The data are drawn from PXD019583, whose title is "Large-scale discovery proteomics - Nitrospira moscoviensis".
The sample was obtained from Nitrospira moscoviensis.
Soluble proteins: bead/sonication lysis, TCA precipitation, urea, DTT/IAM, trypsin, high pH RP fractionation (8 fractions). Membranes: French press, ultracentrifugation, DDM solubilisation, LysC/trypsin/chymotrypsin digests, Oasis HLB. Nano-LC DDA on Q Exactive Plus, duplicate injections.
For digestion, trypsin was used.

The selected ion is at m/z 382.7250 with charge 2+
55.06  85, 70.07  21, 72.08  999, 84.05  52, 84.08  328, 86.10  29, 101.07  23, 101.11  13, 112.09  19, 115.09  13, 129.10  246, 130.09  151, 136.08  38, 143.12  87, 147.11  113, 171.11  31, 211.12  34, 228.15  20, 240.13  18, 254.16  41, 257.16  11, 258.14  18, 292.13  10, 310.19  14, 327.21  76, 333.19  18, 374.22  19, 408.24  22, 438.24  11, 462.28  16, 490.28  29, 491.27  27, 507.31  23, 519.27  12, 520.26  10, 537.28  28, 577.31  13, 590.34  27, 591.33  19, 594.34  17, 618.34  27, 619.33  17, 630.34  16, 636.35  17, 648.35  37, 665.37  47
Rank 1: LGRFSGK
How sure: 70%
Next best: none in contention
Labelled peaks:
55.06  85 unassigned, 70.07  21 unassigned, 72.08  999 unassigned, 84.05  52 unassigned, 84.08  328 imm K-NH3, 86.10  29 imm L/I, 101.07  23 unassigned, 101.11  13 imm K, 112.09  19 imm R-NH3, 115.09  13 unassigned, 129.10  246 y1-H2O+, 130.09  151 y1-NH3+, 136.08  38 unassigned, 143.12  87 a2+, 147.11  113 y1+, 171.11  31 b2+, 211.12  34 unassigned, 228.15  20 unassigned, 240.13  18 unassigned, 254.16  41 unassigned, 257.16  11 unassigned, 258.14  18 unassigned, 292.13  10 unassigned, 310.19  14 b3-NH3+, 327.21  76 b3+, 333.19  18 unassigned, 374.22  19 unassigned, 408.24  22 unassigned, 438.24  11 unassigned, 462.28  16 unassigned, 490.28  29 unassigned, 491.27  27 unassigned, 507.31  23 unassigned, 519.27  12 unassigned, 520.26  10 unassigned, 537.28  28 unassigned, 577.31  13 y5-NH3+, 590.34  27 a6+, 591.33  19 unassigned, 594.34  17 y5+, 618.34  27 b6+, 619.33  17 unassigned, 630.34  16 unassigned, 636.35  17 unassigned, 648.35  37 unassigned, 665.37  47 unassigned